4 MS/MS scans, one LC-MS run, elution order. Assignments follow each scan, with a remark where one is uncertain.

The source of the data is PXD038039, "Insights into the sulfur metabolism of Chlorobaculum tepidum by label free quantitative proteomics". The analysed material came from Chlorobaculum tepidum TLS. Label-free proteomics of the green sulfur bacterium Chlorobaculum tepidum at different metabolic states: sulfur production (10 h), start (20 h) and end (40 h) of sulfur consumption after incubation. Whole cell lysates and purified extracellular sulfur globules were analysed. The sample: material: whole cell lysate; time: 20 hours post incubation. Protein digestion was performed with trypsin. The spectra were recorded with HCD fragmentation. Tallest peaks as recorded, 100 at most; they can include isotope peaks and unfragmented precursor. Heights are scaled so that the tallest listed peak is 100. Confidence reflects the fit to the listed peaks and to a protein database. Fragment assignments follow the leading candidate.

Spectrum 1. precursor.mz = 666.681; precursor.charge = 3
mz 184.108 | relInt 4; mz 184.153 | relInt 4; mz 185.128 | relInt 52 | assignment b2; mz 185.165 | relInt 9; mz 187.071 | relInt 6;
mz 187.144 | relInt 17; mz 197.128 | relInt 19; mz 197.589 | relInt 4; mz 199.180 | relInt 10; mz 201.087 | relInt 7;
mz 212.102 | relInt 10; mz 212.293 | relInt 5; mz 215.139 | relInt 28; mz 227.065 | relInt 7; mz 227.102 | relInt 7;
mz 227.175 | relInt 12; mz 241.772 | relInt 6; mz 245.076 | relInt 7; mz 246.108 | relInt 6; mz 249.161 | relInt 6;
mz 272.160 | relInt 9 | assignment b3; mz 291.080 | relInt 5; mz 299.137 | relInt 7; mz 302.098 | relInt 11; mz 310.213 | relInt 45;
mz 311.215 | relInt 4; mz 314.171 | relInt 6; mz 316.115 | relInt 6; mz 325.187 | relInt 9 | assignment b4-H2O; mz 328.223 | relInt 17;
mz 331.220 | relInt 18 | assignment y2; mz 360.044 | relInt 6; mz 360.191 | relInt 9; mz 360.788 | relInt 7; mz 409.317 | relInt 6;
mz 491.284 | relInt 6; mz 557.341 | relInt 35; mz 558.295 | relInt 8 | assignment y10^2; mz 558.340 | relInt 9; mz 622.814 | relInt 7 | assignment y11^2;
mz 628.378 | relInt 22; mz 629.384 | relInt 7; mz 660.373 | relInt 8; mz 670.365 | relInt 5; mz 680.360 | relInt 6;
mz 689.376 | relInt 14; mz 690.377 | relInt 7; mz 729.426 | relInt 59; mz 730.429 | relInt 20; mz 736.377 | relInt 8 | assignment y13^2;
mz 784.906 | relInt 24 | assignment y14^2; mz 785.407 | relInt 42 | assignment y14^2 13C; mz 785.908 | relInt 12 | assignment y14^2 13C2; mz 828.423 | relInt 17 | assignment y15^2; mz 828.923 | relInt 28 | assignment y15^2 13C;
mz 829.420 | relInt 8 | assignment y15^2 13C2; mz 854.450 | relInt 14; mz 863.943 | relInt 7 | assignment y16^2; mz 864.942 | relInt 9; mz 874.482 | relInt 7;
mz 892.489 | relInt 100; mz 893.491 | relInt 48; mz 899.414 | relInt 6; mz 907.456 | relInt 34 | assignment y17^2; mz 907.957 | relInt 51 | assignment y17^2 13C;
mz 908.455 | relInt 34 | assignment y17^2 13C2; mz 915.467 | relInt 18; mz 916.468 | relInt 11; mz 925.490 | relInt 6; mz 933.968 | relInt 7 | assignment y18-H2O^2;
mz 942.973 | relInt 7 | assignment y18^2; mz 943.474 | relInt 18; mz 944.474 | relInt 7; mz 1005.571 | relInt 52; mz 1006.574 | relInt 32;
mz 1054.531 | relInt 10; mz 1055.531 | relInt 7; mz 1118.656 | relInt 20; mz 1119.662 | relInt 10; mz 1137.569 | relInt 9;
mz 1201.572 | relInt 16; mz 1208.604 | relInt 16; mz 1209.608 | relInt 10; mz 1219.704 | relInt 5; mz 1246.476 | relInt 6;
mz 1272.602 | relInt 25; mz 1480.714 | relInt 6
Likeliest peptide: LASASPNLEAILAADDDRR
Match confidence: high, 99%
Mods: none | Share of listed intensity explained: 28% | Measured neutral mass: 1997.021 Da | Stretches of unproven order: N7-L8, A10-D17
Probably mixed in: ITILYTAPTAIR, charge 2, m/z 666.90; its peaks: b2 215.139, b3 328.223, y5 557.341, y6 628.378, y7 729.426, y8 892.489, y9 1005.571, y10 1118.656, y11 1219.704

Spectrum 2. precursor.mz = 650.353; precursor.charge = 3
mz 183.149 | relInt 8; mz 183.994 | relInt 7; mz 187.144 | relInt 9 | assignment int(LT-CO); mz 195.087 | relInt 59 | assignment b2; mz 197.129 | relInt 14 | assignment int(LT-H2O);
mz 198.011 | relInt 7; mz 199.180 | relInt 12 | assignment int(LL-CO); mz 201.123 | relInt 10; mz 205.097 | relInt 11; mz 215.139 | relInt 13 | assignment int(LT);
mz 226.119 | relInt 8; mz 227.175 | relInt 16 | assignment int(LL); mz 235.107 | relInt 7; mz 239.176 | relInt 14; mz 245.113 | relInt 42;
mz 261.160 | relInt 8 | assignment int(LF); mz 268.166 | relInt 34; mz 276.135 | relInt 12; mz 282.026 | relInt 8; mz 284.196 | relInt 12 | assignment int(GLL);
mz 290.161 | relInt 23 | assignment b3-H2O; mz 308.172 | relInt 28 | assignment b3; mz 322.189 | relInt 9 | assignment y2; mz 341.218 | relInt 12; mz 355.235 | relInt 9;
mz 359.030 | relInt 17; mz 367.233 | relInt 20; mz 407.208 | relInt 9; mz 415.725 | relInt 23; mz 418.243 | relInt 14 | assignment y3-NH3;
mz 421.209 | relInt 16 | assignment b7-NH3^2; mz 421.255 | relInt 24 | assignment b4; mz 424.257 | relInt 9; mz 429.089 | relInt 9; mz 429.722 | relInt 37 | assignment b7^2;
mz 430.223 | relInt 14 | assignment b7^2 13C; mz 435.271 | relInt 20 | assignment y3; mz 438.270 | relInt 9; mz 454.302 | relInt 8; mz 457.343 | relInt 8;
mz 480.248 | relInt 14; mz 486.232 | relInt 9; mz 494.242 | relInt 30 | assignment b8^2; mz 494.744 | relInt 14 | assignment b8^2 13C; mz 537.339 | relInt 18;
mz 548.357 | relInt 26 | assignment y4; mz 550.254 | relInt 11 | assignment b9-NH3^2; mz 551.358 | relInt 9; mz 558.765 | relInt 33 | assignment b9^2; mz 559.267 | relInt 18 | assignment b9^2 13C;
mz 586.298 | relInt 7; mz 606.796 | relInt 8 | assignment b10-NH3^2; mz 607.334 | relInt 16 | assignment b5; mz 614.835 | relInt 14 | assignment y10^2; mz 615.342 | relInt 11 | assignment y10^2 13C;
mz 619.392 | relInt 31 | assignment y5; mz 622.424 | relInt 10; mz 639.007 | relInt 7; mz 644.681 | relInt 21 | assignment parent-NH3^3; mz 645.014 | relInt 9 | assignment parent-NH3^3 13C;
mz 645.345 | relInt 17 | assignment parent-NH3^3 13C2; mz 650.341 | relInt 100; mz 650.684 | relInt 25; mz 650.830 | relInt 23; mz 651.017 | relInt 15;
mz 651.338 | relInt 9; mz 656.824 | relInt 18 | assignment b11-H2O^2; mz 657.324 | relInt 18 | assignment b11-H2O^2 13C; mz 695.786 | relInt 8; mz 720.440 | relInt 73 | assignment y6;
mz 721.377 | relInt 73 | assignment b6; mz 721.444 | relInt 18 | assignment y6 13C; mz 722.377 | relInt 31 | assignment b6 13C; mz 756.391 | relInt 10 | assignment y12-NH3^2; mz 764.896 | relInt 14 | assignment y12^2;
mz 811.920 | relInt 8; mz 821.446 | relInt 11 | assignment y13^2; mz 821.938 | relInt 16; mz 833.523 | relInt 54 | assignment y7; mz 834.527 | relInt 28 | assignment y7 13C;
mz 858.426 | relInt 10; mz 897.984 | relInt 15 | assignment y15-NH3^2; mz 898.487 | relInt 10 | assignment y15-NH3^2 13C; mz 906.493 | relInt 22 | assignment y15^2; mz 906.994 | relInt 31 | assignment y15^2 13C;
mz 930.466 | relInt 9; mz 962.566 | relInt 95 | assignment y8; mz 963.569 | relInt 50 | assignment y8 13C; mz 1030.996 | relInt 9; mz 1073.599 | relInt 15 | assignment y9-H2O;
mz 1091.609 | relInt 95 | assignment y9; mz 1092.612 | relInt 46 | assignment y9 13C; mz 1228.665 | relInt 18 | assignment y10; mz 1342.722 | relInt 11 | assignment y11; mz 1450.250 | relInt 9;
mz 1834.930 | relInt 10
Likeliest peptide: HGLLWNHEELTAILFR
Match confidence: high, 99%
Mods: none | Share of listed intensity explained: 68% | Measured neutral mass: 1948.037 Da | Stretches of unproven order: F15-R16

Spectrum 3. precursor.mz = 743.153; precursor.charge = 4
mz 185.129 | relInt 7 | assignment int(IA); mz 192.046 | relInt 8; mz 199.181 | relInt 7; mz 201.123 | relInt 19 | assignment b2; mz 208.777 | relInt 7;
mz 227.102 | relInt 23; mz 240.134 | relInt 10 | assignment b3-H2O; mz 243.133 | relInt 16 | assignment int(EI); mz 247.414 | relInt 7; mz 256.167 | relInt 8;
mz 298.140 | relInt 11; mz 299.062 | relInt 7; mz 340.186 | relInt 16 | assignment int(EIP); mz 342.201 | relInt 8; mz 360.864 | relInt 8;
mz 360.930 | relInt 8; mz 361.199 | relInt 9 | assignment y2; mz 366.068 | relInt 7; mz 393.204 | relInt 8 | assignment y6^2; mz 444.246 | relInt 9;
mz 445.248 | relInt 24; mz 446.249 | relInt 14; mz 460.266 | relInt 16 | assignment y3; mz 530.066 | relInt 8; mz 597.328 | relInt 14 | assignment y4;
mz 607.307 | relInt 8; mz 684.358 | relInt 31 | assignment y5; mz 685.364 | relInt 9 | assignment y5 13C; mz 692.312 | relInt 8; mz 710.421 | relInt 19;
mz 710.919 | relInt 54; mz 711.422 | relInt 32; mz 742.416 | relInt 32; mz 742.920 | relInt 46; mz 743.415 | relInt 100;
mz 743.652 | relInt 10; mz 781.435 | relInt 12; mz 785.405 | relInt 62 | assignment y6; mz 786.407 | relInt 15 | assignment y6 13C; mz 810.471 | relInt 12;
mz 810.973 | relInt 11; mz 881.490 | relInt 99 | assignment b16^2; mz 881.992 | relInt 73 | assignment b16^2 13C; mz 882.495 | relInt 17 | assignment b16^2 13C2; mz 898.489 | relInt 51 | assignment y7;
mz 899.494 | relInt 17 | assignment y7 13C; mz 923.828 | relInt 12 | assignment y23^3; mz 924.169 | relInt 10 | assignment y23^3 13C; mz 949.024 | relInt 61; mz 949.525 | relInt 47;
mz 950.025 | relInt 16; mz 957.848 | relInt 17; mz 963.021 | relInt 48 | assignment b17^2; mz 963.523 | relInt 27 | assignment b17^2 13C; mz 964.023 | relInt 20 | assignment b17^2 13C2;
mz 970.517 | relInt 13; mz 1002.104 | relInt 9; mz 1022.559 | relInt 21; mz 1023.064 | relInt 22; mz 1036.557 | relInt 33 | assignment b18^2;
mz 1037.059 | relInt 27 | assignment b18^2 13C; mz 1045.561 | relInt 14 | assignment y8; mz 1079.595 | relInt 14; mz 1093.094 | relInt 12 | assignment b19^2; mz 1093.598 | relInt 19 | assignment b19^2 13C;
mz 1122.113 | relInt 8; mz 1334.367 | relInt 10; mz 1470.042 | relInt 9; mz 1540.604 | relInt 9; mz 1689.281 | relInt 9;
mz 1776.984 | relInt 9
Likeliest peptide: VTGAEIPWRRPIASLNYFLTSHVWR
Match confidence: fairly high, 90%
Mods: none | Share of listed intensity explained: 48% | Measured neutral mass: 2968.583 Da | Stretches of unproven order: V1-T2, G3-N16, W24-R25

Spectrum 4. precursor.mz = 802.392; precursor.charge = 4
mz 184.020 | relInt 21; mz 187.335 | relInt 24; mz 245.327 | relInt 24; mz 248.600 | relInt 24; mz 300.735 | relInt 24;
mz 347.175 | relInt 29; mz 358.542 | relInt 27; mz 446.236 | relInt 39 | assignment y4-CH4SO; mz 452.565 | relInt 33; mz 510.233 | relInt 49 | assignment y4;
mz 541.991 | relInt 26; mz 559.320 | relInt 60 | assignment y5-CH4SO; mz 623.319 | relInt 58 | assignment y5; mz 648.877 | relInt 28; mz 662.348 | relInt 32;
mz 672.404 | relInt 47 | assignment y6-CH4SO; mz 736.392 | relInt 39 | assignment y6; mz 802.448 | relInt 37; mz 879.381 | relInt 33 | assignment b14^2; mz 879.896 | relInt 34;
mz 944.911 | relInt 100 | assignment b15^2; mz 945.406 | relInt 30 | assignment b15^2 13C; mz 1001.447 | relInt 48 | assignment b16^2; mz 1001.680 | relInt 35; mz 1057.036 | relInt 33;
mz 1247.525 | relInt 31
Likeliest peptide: M(ox)AFRPEFTDAFYHQMIAGLDILLM(ox)TSR
Match confidence: low, 50%
Other contenders: MAFRPEFTDAFYHQM(ox)IAGLDILLM(ox)TSR (very low, 5%)
Same sequence; the site is what is uncertain.
Measured neutral mass: 3205.539 Da